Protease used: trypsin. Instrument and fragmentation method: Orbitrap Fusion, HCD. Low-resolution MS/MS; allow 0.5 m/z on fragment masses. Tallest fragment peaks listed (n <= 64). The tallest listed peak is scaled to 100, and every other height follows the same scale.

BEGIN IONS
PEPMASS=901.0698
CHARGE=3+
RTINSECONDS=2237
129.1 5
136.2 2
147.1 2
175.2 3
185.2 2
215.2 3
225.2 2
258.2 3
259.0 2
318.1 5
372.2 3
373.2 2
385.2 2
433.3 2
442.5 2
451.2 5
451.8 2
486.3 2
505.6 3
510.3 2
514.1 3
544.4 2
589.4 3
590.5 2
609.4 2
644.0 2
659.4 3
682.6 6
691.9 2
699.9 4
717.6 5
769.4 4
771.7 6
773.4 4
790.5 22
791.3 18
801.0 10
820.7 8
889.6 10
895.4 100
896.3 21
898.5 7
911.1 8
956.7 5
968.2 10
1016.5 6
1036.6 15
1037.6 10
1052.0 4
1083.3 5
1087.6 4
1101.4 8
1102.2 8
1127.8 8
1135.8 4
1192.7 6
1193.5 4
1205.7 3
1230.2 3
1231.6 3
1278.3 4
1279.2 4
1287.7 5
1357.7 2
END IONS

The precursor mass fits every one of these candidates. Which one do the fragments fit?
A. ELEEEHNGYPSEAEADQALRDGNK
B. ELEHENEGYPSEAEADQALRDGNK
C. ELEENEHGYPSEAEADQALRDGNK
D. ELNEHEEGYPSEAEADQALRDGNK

Candidate A: ELEEEHNGYPSEAEADQALRDGNK. Matches (b and y ions) = 20 for A, 18 for B, 18 for C and 18 for D.

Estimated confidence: 99%
Peak annotations: y1-H2O = 129.1; immonium Y = 136.2; y1 = 147.1; a2 = 215.2; y3 = 318.1; b3 = 372.2; y4 = 433.3; y8++ = 451.2; y10++ = 544.4; y5 = 589.4; y7 = 773.4; y15++ = 801.0; prec-H2O+++ = 895.4; y17++ = 911.1; y18++ = 968.2; y9 = 1016.5; y19++ = 1036.6; y10 = 1087.6; b9 = 1101.4; b21++ = 1192.7; y22++ = 1230.2; y12 = 1287.7